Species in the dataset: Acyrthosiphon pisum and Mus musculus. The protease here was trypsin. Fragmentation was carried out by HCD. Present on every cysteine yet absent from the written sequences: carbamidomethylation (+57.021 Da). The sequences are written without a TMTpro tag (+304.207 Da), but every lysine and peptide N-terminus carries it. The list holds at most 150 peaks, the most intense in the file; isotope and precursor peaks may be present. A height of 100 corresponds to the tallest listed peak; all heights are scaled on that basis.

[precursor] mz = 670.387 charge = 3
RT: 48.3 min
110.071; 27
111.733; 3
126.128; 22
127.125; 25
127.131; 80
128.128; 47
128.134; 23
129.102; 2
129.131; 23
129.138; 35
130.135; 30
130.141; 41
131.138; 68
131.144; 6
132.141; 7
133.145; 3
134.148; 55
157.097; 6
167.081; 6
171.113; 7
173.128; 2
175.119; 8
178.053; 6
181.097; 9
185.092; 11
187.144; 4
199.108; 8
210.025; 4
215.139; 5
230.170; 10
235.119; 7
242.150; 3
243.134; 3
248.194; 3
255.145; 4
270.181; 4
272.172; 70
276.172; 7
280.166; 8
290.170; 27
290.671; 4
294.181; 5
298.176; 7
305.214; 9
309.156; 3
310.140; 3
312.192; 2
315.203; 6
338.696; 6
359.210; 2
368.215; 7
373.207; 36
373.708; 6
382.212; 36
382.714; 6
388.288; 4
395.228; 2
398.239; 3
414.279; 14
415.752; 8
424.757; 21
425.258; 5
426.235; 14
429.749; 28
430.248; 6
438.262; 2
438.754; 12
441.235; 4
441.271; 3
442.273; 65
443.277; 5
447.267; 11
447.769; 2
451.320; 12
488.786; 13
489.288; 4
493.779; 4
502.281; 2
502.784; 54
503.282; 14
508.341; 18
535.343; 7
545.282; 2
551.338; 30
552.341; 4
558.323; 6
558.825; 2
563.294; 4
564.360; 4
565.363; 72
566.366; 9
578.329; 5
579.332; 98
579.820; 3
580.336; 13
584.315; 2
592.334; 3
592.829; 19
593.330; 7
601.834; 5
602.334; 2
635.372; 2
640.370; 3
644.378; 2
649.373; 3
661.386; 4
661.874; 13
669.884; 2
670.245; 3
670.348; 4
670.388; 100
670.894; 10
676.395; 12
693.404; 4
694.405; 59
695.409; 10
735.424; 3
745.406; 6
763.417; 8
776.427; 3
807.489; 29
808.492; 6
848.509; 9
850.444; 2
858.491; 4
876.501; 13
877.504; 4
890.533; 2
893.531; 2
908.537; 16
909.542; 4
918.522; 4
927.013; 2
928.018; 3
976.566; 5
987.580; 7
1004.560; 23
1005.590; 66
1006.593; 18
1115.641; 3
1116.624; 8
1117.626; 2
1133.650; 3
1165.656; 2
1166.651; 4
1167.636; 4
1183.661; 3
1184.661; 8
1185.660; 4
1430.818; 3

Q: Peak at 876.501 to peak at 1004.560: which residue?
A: The gap equals 128.059 and corresponds to glutamine (Q), which has a residue mass of 128.059.

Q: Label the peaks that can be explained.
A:
  110.071 imm(H)
  126.128 reporter
  127.125 reporter
  127.131 reporter
  128.128 reporter
  128.134 reporter
  129.131 reporter
  129.138 reporter
  130.135 reporter
  130.141 reporter
  131.138 reporter
  131.144 reporter
  132.141 reporter
  133.145 reporter
  134.148 reporter
  157.097 int(PS-CO)
  167.081 int(PS-H2O)
  171.113 int(PT-CO)
  181.097 int(PT-H2O)
  185.092 int(PS)
  187.144 int(TL-CO)
  199.108 int(PT)
  215.139 int(TL)
  235.119 int(HP)
  242.150 int(IQ)
  243.134 int(LE)
  280.166 int(PSI-H2O)
  290.170 b2²⁺
  290.671 b2²⁺ iso1
  294.181 int(PTL-H2O)
  298.176 int(PSI)
  305.214 whole tag
  312.192 int(PTL)
  338.696 b3²⁺
  373.207 b4-H2O²⁺
  373.708 b4-H2O²⁺ iso1
  382.212 b4²⁺
  382.714 b4²⁺ iso1
  414.279 a1
  426.235 int(PSIQ)
  429.749 b5-H2O²⁺
  430.248 b5-H2O²⁺ iso1
  438.754 b5²⁺
  441.235 int(PTLE)
  442.273 b1
  443.277 b1 iso1
  451.320 y1
  493.779 b6-H2O²⁺
  502.784 b6²⁺
  503.282 b6²⁺ iso1
  508.341 y2
  551.338 a2
  552.341 a2 iso1
  558.323 y8-H2O²⁺
  558.825 y8-H2O²⁺ iso1
  565.363 y3
  566.366 y3 iso1
  579.332 b2
  580.336 b2 iso1
  592.829 b8-H2O²⁺
  593.330 b8-H2O²⁺ iso1
  601.834 b8²⁺
  602.334 b8²⁺ iso1
  649.373 b9-H2O²⁺
  670.388 parent³⁺
  676.395 y4-H2O
  694.405 y4
  695.409 y4 iso1
  735.424 a4
  745.406 b4-H2O
  763.417 b4
  807.489 y5
  808.492 y5 iso1
  848.509 a5
  858.491 b5-H2O
  876.501 b5
  877.504 b5 iso1
  890.533 y6-H2O
  908.537 y6
  909.542 y6 iso1
  976.566 a6
  987.580 y7-H2O
  1004.560 b6
  1005.590 y7
  1006.593 y7 iso1
  1115.641 y8-H2O
  1116.624 y8-NH3
  1117.626 y8-NH3 iso1
  1133.650 y8
  1184.661 b8-H2O
  1185.660 b8-H2O iso1
  1430.818 y11

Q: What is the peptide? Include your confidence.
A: HHPSIQPTLEGGK
Probability: 99%
Could also be: none found

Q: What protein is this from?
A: Electron transfer flavoprotein-ubiquinone oxidoreductase, mitochondrial (Etfdh, Q921G7, Mus musculus), residues 344 to 356.

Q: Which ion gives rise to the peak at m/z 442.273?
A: m/z 442.273 is identified as b1, representing the first residue (H), charge 1+.